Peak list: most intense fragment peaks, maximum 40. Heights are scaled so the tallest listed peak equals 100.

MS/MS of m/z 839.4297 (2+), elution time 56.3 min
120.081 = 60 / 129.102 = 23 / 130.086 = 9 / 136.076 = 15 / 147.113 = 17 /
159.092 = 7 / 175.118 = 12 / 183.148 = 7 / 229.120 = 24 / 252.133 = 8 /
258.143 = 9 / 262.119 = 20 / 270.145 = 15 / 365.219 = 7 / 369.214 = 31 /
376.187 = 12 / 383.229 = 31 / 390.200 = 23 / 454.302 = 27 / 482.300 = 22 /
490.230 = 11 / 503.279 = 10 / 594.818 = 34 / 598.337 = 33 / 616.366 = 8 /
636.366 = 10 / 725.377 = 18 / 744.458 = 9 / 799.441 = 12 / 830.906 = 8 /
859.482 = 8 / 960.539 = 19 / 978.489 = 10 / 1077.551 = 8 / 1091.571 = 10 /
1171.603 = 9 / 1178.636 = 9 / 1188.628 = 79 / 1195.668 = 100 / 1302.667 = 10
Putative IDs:
1. LDFNPMTDKLINEK: 99%
PTMs: none
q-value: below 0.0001
Precursor neutral mass: 1676.845 Da
Order not fixed by the main ion series: L1-D2, N12-E13
Peak assignments:
imm(F) 120.081
y1-H2O+ 129.102
y1-NH3+ 130.086
y1+ 147.113
b2+ 229.120
y2-H2O+ 258.143
FN internal 262.119
b3+ 376.187
y3+ 390.200
b4+ 490.230
y4+ 503.279
y10++ 594.818
y5+ 616.366
y12++ 725.377
y6+ 744.458
precursor-NH3++ 830.906
y7+ 859.482
y8+ 960.539
y9+ 1091.571
y10-NH3+ 1171.603
y10+ 1188.628
y11+ 1302.667

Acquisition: Organism of origin: Maribacter sp. MAR_2009_72. Experimental condition: strain: MAR_2009_72 (DSM 29384); material: cells; medium: HaHa_100V with 0.3 g/L casamino acids; treatment: galactose; dose: 2 g/L; time: harvest at OD600 0.25. Peptides were generated by digestion with trypsin. Acquired on Q Exactive HF with HCD.